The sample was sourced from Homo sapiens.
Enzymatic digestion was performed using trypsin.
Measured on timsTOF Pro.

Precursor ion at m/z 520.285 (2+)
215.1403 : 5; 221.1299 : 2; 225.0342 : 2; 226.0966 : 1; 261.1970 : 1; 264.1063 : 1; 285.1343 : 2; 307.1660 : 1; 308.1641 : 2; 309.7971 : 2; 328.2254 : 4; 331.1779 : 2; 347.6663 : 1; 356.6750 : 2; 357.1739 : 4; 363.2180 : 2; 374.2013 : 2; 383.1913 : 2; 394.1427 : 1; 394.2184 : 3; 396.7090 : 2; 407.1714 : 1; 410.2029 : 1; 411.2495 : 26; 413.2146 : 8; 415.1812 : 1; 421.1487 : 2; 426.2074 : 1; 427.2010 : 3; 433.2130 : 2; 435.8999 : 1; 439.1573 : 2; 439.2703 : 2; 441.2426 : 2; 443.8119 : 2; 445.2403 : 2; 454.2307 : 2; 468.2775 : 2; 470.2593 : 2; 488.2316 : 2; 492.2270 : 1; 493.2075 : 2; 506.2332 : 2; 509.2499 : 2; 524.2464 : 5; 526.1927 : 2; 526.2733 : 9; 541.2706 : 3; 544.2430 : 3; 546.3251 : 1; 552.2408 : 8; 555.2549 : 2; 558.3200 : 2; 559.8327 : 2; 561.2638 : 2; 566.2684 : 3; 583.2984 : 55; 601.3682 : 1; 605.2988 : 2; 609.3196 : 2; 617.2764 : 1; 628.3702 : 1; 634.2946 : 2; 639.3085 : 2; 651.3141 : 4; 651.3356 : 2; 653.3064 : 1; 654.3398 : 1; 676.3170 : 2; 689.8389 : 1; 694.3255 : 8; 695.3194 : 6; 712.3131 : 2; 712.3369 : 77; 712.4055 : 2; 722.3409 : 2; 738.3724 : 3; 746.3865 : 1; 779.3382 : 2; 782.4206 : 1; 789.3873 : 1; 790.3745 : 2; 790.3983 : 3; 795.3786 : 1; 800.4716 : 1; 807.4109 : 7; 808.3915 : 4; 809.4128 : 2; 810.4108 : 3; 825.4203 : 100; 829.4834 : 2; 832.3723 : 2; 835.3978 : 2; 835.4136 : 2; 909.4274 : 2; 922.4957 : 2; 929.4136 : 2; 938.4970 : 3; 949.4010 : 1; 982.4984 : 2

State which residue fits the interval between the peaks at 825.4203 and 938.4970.
Gap of 113.0767 observed, consistent with residue mass 113.0841 for leucine or isoleucine (L/I).

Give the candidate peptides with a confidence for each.
- TLLEGDHVR (prob. 99%)

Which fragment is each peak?
b2 215.14, b3 328.23, y6-18^2 347.67, y6^2 356.68, y3-17 394.22, y3 411.25, y7^2 413.21, int LEGD 415.18, int EGDH 439.16, y4-17 509.25, y4 526.27, y5-17 566.27, y5 583.30, y6-18 694.33, y6-17 695.32, y6 712.34, y7-18 807.41, y7-17 808.39, y7 825.42, y8 938.50

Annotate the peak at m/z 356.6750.
That's y6^2 at m/z 356.6750, in other words the last 6 residues (EGDHVR), charge 2+.

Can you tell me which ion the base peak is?
Identity of m/z 825.4203: y7 - the last 7 residues (LEGDHVR), charge 1+.

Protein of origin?
Cold shock domain-containing protein E1 (CSDE1, O75534), residues 309 to 317.

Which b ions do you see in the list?
b2 and b3.